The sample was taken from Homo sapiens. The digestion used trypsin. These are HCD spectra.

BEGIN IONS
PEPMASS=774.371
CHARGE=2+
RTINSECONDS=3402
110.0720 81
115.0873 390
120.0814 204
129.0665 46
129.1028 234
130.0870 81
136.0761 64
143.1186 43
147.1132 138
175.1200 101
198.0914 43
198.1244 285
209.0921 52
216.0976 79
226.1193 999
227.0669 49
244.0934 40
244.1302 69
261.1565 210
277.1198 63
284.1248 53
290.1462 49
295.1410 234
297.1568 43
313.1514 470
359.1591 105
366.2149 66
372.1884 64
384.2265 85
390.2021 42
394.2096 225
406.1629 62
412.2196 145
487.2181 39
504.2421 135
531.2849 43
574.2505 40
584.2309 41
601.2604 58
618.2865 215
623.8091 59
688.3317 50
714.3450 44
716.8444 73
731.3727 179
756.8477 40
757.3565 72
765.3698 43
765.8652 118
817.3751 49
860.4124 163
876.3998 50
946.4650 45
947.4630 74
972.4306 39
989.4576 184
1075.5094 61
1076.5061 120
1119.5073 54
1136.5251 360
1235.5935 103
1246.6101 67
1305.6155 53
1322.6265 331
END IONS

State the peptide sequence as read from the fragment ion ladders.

The precursor m/z of 774.371 at charge 2+ translates to a neutral mass of 1546.727 Da.

y-ion series, C-terminus onward, starting at 19.018 (water plus a proton):
y1 147.1132: +128.0954 = K
y2 261.1565: +114.0433 = N
y3 390.2021: +129.0456 = E
y4 504.2421: +114.0400 = N
y5 618.2865: +114.0444 = N
y6 731.3727: +113.0862 = L/I
y7 860.4124: +129.0397 = E
y8 989.4576: +129.0452 = E
y9 1136.5251: +147.0675 = F
y10 1235.5935: +99.0684 = V
y11 1322.6265: +87.0330 = S
Subtracting the last y ion from MH+: 225.11 = possibly P + Q (order not shown)

b-ion ladder, read starting at the N-terminus, from a single proton (1.007):
b2 226.1193: +225.1120 = possibly P + Q (order not shown)
b3 313.1514: +87.0321 = S
b4 412.2196: +99.0682 = V
b6 688.3317: +276.1121 = possibly E + F (order not shown)
b7 817.3751: +129.0434 = E

Combined: <225.1120>SVFEELNNENK. These steps give only the mass of each gap. Read L as L or I.

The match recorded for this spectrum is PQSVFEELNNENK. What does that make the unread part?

PQ accounts for the 225.1120 gap (calc. 225.111).
Peptide mass: 1546.726 Da (calculated).

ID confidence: confident
Annotation:
m/z 120.08: immonium F
m/z 129.10: y1-18
m/z 130.09: y1-17
m/z 147.11: y1
m/z 198.12: a2
m/z 209.09: b2-17
m/z 216.10: QS internal
m/z 226.12: b2
m/z 244.09: NE internal
m/z 244.13: y2-17
m/z 261.16: y2
m/z 277.12: FE internal
m/z 295.14: b3-18
m/z 313.15: b3
m/z 372.19: y3-18
m/z 384.23: a4
m/z 390.20: y3
m/z 394.21: b4-18
m/z 406.16: FEE internal
m/z 412.22: b4
m/z 487.22: y4-17
m/z 504.24: y4
m/z 601.26: y5-17
m/z 618.29: y5
m/z 688.33: b6
m/z 714.35: y6-17
m/z 716.84: y12-18(2+)
m/z 731.37: y6
m/z 765.37: p-18(2+)
m/z 765.87: p-17(2+)
m/z 817.38: b7
m/z 860.41: y7
m/z 972.43: y8-17
m/z 989.46: y8
m/z 1119.51: y9-17
m/z 1136.53: y9
m/z 1235.59: y10
m/z 1322.63: y11